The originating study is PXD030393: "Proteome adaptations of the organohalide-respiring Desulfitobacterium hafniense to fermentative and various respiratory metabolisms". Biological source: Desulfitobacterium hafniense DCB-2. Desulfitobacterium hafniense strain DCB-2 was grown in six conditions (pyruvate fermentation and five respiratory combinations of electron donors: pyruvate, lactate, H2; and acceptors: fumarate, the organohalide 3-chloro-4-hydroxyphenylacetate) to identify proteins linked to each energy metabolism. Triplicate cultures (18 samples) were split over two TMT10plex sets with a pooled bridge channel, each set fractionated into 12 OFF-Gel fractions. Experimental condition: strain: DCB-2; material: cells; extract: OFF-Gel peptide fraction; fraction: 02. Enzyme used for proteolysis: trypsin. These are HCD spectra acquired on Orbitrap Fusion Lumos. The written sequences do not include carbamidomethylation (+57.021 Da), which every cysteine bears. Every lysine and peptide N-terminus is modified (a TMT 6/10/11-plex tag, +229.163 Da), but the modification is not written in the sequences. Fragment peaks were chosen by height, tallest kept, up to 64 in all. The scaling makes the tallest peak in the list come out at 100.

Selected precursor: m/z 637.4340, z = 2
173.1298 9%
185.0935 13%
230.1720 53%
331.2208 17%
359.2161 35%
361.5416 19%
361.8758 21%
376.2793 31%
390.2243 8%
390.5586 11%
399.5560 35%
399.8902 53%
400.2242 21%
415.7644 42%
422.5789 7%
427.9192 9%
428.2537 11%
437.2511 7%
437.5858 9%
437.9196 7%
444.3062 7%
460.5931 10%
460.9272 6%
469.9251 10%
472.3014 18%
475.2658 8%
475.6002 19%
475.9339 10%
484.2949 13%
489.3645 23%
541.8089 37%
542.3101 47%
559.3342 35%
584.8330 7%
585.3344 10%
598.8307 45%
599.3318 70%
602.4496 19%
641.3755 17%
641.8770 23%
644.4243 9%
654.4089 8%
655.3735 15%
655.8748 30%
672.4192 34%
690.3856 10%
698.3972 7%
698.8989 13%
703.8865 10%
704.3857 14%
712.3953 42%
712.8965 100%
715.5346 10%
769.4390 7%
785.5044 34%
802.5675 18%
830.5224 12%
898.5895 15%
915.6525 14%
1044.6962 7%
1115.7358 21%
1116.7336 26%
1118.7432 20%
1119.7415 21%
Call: ELSLLLK, probability 95%
Modifications: only the fixed ones
Theoretical neutral mass: 1272.8423 Da
Error: +8.8 ppm
Explained intensity: 28%
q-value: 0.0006
Protein match: ATP synthase subunit alpha (atpA, B8FZ36)
Measured neutral mass: 1272.853 Da
Residues whose order the peaks leave open: none
Ion assignments:
230.1720  intact tag
331.2208  a(1)
359.2161  b(1)
376.2793  y(1)
444.3062  a(2)
472.3014  b(2)
489.3645  y(2)
559.3342  b(3)
602.4496  y(3)
644.4243  a(4)
654.4089  b(4)-H2O
672.4192  b(4)
715.5346  y(4)
785.5044  b(5)
802.5675  y(5)
898.5895  b(6)
915.6525  y(6)